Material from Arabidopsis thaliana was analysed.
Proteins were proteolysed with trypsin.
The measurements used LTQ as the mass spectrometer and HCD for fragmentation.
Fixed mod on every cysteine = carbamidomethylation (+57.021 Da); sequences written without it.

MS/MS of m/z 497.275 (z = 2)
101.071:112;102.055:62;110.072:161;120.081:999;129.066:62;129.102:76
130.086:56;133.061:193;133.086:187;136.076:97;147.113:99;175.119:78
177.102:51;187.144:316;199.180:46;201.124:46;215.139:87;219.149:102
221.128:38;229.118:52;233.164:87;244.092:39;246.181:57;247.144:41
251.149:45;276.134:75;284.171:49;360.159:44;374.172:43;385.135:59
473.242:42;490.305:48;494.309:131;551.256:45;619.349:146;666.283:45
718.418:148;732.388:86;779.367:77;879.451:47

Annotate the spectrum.
147.113 y1 +K; 246.181 y2 +V; 490.305 y4 +ML; 619.349 y5 +E; 718.418 y6 +V; 129.066 b2 +AG; 276.134 b3 +F; 129.102 y1-18; 130.086 y1-17; 101.071 a2; 201.124 int VE-28; 219.149 int FV-28; 229.118 int VE; 247.144 int FV; 360.159 int VEM; 374.172 int EML; 473.242 int VEML; 102.055 immonium E; 120.081 immonium F

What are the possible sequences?
AGFVEMLVK (0.99)

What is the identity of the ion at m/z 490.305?
m/z 490.305 is labelled y4, which refers to the last 4 residues (MLVK), charge 1+.

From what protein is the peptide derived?
N-terminal acetyltransferase B complex auxiliary subunit NAA25 (NAA25, F4KEY9), residues 454 to 462 (shared; other genes: 5).

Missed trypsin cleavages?
Missed cleavages: none.